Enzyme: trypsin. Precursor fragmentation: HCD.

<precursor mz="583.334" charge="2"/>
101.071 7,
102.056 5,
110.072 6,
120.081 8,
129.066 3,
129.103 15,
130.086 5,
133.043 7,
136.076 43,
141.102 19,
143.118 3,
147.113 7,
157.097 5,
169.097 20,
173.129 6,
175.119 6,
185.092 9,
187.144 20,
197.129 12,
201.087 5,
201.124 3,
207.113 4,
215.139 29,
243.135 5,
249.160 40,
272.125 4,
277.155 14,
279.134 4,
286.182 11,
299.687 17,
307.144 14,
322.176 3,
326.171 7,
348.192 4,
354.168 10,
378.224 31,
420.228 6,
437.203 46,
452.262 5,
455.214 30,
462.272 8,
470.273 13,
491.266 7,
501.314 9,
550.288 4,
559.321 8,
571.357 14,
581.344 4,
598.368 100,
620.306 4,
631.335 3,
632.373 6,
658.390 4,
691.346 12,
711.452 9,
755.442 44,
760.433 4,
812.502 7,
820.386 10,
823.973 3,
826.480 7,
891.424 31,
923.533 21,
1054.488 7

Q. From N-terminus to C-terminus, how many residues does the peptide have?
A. 10 residues in total.

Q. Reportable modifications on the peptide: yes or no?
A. Yes, as follows: cyclisation to pyroglutamate on the N-terminus.

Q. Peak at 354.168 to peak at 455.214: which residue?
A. Delta = 101.046; match: threonine (T) (residue mass 101.048).

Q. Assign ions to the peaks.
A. {"101.071": "immonium Q", "102.056": "immonium E", "129.103": "y1-H2O", "130.086": "y1-NH3", "147.113": "y1", "299.687": "y5^2", "326.171": "a3", "354.168": "b3", "437.203": "b4-H2O", "452.262": "internal-PPTR", "455.214": "b4", "501.314": "y4", "550.288": "b5-H2O", "581.344": "y5-NH3", "598.368": "y5", "711.452": "y6", "812.502": "y7"}

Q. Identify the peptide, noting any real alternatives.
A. {"(pyro)-QEITLPPTRK": "95%"}
Probably mixed in: LYAEAEALC(cam)K (2+, m/z 584.29): b2 277.155, y2 307.144, b3 348.192, y3 420.228, y4 491.266, y5 620.306, y6 691.346, y7 820.386, y8 891.424, y9 1054.488